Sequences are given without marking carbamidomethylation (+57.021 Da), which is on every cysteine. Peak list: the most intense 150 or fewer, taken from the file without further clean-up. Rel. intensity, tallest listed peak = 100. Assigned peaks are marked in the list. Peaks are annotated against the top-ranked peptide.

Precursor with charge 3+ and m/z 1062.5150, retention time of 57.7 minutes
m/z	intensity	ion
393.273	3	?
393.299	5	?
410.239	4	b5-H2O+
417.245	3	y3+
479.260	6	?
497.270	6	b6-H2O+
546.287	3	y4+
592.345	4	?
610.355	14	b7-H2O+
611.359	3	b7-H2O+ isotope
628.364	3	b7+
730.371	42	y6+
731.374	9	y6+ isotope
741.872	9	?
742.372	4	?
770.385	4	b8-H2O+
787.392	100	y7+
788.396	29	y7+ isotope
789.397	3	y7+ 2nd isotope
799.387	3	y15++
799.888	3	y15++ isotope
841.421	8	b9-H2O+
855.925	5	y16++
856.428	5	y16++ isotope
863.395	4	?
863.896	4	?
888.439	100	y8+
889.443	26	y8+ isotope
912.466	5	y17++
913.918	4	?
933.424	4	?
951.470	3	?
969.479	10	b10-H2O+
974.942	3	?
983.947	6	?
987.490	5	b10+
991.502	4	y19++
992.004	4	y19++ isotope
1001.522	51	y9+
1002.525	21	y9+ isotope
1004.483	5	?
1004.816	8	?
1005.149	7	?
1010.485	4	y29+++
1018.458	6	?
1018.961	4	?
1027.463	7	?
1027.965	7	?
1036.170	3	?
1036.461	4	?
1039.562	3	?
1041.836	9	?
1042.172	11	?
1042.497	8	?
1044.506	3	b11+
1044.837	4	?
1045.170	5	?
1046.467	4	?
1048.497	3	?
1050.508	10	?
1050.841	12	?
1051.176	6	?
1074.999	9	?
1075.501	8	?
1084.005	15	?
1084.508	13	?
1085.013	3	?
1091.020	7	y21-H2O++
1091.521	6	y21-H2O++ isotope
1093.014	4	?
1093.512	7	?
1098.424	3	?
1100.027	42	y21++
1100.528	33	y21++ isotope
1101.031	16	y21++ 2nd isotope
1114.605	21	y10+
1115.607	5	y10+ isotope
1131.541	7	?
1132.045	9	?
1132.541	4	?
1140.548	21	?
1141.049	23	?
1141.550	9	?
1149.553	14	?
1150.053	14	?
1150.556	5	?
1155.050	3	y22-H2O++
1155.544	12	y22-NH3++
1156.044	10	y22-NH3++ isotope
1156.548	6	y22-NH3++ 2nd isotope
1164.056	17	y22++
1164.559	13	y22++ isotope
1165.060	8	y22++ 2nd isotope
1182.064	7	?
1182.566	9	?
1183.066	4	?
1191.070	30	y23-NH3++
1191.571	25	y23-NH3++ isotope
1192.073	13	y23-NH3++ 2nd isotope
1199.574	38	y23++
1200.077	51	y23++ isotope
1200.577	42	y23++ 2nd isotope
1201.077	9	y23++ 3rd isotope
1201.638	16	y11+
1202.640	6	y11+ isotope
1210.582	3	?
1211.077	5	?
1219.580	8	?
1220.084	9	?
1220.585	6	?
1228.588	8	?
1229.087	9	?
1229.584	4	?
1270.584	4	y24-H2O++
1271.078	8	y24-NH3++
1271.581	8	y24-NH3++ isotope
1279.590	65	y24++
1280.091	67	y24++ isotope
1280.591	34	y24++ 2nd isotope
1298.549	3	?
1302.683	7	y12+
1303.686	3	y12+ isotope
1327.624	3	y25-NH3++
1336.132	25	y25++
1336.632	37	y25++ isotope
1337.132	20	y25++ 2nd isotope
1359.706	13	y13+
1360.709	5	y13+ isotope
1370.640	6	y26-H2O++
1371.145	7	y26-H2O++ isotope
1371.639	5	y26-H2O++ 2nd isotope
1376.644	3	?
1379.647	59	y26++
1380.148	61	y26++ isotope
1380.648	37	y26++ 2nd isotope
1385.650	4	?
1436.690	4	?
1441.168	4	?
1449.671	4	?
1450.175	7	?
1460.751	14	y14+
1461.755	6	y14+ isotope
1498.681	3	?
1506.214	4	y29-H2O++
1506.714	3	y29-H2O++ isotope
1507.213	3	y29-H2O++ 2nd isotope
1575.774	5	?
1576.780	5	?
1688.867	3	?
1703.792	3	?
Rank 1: VGTGLSLCAQGCSAILDTGTSLITGPSEEIR with a sodium ion in place of a proton (+21.982 Da) (unlocalised)
Confidence: fairly high
Protein: Napsin-A (Napsa, O09043)
Protein positions: 262-292
Taxon: Mus musculus
Precursor neutral mass: 3184.523 Da

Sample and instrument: The specimen is from Mus musculus. Recorded for this sample: genotype: humanized sickle cell disease (Townes); material: urinary exosomes. The protein sample was treated with trypsin for digestion. Mass spectrometer: LTQ Orbitrap. Fragmentation method: CID.